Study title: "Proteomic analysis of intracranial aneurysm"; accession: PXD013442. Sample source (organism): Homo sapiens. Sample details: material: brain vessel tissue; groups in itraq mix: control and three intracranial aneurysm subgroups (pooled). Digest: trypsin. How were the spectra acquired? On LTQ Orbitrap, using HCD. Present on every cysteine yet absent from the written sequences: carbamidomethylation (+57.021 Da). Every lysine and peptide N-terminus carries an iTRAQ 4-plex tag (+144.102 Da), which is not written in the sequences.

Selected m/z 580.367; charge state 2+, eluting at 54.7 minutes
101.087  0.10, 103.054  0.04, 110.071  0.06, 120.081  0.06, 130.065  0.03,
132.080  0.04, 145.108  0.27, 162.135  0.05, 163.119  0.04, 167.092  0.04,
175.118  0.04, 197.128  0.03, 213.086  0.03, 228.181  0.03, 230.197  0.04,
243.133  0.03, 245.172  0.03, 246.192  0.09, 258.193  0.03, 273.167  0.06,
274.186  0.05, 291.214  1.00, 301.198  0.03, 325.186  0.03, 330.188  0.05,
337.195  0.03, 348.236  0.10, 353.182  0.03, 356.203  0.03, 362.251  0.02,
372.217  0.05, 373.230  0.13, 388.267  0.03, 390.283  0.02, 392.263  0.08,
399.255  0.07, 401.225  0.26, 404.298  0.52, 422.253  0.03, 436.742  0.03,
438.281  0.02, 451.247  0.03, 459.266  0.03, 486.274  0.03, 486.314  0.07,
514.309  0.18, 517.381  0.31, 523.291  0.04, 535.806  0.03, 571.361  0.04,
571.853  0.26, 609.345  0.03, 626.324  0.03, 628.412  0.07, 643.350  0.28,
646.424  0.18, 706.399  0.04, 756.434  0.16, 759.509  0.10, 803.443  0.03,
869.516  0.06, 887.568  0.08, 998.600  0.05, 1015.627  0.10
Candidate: QGALELIK, probability 0.99
Molecular formula: C47[13C]6H94N12[15N]2O14 | Calculated mass: 1158.7216 Da | Explained intensity: 70% | Cleavages seen: 7 of 7 | From protein: Complement C3 (C3, P01024) | Organism: Homo sapiens | Order not shown by the fragments: none
Marked peaks:
101.087  0.10 = ?, 103.054  0.04 = ?, 110.071  0.06 = ?, 120.081  0.06 = ?, 130.065  0.03 = ?,
132.080  0.04 = ?, 145.108  0.27 = whole tag, 162.135  0.05 = ?, 163.119  0.04 = ?, 167.092  0.04 = ?,
175.118  0.04 = ?, 197.128  0.03 = ?, 213.086  0.03 = ?, 228.181  0.03 = ?, 230.197  0.04 = ?,
243.133  0.03 = LE internal, 245.172  0.03 = a1, 246.192  0.09 = ?, 258.193  0.03 = ?, 273.167  0.06 = b1,
274.186  0.05 = y1-17, 291.214  1.00 = y1, 301.198  0.03 = ?, 325.186  0.03 = ?, 330.188  0.05 = b2,
337.195  0.03 = ?, 348.236  0.10 = ?, 353.182  0.03 = ?, 356.203  0.03 = ?, 362.251  0.02 = ?,
372.217  0.05 = ?, 373.230  0.13 = a3, 388.267  0.03 = ?, 390.283  0.02 = ?, 392.263  0.08 = ?,
399.255  0.07 = ?, 401.225  0.26 = b3, 404.298  0.52 = y2, 422.253  0.03 = ?, 436.742  0.03 = ?,
438.281  0.02 = ?, 451.247  0.03 = ?, 459.266  0.03 = ?, 486.274  0.03 = ?, 486.314  0.07 = a4,
514.309  0.18 = b4, 517.381  0.31 = y3, 523.291  0.04 = ?, 535.806  0.03 = ?, 571.361  0.04 = prec-18^2+,
571.853  0.26 = prec-17^2+, 609.345  0.03 = ?, 626.324  0.03 = b5-17, 628.412  0.07 = y4-18, 643.350  0.28 = b5,
646.424  0.18 = y4, 706.399  0.04 = ?, 756.434  0.16 = b6, 759.509  0.10 = y5, 803.443  0.03 = ?,
869.516  0.06 = b7, 887.568  0.08 = y7, 998.600  0.05 = ?, 1015.627  0.10 = ?